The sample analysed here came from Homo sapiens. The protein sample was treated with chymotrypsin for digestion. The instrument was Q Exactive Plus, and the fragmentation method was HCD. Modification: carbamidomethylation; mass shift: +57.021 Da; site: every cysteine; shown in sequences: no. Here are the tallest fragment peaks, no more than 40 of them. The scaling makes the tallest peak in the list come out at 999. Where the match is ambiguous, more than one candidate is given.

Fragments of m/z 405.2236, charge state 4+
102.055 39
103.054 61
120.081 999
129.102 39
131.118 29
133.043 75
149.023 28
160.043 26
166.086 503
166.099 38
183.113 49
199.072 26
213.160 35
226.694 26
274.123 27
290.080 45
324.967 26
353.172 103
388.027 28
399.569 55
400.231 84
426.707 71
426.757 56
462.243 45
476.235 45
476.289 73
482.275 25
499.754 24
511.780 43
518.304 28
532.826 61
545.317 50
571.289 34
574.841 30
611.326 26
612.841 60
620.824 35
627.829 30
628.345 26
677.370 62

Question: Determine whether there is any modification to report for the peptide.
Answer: Negative.

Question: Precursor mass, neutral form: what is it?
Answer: The expression (m/z − 1.00728) × 4 evaluates to 1616.865 Da.

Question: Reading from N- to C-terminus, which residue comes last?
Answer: The residue is phenylalanine (F).

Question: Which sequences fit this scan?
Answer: RKDPNKLVLCEVF, probability 99%

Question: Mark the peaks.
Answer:
immonium E 102.055
immonium F 120.081
immonium C(cam) 133.043
y1 166.086
int. LV 213.160
int. LC 274.123
int. CE 290.080
b3 400.231
b7^2+ 426.757
b8^2+ 476.289
b9^2+ 532.826
b5 611.326
b10^2+ 612.841
b11^2+ 677.370

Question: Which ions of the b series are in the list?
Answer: b3, b5, b7, b8, b9, b10 and b11.

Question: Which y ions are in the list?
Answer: y1.

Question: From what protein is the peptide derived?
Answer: Glutamine synthetase (GLUL, P15104), residues 90 to 102.